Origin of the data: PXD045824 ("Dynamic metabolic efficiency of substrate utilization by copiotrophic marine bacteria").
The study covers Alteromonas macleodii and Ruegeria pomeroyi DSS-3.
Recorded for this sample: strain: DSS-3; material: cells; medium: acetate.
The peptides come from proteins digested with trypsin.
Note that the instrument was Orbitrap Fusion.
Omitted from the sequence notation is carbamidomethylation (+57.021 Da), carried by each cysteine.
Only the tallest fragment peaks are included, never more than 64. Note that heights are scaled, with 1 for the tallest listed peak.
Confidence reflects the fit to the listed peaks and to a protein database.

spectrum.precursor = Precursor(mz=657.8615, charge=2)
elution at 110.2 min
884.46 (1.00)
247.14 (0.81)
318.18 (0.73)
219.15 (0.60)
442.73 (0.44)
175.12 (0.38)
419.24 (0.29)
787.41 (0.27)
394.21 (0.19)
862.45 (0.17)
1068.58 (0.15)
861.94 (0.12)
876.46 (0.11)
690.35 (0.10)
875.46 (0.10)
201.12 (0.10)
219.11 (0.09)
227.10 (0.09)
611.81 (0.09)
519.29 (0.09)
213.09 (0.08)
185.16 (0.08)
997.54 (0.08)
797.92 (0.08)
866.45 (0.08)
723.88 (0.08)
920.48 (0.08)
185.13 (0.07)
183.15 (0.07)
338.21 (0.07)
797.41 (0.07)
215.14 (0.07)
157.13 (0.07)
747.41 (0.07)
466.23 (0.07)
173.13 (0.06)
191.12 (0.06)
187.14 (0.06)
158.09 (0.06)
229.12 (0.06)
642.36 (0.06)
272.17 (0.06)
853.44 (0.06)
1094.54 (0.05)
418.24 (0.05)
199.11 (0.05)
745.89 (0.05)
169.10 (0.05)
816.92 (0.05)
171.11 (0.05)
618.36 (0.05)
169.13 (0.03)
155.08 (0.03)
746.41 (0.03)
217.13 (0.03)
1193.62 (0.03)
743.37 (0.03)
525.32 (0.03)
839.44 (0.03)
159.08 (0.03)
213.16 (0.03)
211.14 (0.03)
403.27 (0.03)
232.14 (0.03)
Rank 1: VFALPPGVDFPR - 0.99
Modifications: none | Matched intensity: 69% | Backbone bonds with an ion: 8 of 11 | Protein: PD-(D/E)XK endonuclease-like domain-containing protein (SPO3872, Q5LLQ0) | Organism: Ruegeria pomeroyi
Annotated peaks:
- 175.12: y1+
- 272.17: y2+
- 419.24: y3+
- 690.35: y6+
- 787.41: y7+
- 394.21: y7++
- 884.46: y8+
- 442.73: y8++
- 997.54: y9+
- 1068.58: y10+
- 247.14: b2+
- 318.18: b3+
- 158.09: y1-NH3+
- 866.45: y8-H2O+
- 219.15: a2+
- 155.08: int. PG
- 157.13: int. AL-CO
- 183.15: int. LP-CO
- 185.13: int. AL
- 191.12: int. FA-CO
- 211.14: int. LP
- 219.11: int. FA
- 466.23: int. PPGVD